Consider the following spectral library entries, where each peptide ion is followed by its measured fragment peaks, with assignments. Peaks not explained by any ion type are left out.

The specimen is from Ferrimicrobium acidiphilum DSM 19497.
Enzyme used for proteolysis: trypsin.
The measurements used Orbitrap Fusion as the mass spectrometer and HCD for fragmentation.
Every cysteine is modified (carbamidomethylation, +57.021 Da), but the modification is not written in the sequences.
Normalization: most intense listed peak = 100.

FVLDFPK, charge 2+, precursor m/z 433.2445
120.080;77 [imm. F]
129.102;2 [y1-H2O]
147.112;4 [y1]
219.149;77 [a2]
226.155;7 [y2-H2O]
244.165;48 [y2]
247.143;12 [b2]
328.186;4 [internal VLD]
391.233;20 [y3]
506.260;14 [y4]
619.345;100 [y5]
718.412;23 [y6]
Estimated confidence: 99%